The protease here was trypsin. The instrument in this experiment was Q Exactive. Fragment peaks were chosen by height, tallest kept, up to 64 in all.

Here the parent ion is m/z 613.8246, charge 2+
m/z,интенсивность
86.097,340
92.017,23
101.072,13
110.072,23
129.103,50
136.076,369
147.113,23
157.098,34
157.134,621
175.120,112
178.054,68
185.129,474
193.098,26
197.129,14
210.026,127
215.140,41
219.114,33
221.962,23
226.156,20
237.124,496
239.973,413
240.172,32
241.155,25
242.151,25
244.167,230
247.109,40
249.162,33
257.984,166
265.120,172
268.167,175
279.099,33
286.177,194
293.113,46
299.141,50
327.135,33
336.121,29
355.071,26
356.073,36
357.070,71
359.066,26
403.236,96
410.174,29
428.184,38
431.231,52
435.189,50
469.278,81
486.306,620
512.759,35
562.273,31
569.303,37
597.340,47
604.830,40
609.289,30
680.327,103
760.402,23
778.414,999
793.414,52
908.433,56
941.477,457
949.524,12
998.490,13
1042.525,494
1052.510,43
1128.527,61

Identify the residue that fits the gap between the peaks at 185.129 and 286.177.
The residue mass of threonine (T) is 101.048, which matches the gap of 101.048.

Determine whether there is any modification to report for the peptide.
No modifications to list.

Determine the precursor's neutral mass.
Using (m/z − 1.00728) × 2, the mass is 1225.635 Da.

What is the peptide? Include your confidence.
ALTYYEPTLR
Confidence: 99%
Not ruled out: none in contention

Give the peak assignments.
86.097 is imm. L/I | 136.076 is imm. Y | 157.134 is a2 | 175.120 is y1 | 185.129 is b2 | 197.129 is int LT-H2O | 215.140 is int LT | 237.124 is int TY-CO | 247.109 is int TY-H2O | 265.120 is int TY | 268.167 is b3-H2O | 286.177 is b3 | 293.113 is int YE | 299.141 is int YY-CO | 327.135 is int YY | 410.174 is int TYY-H2O | 428.184 is int TYY | 431.231 is b4-H2O | 469.278 is y4-NH3 | 486.306 is y4 | 512.759 is y8-H2O^2+ | 569.303 is y9-H2O^2+ | 597.340 is y5-H2O | 760.402 is y6-H2O | 778.414 is y6 | 941.477 is y7 | 1042.525 is y8

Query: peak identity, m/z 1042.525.
The peak at m/z 1042.525 is assigned to y8, which represents the last 8 residues (TYYEPTLR), charge 1+.

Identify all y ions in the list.
y1, y4, y6, y7 and y8.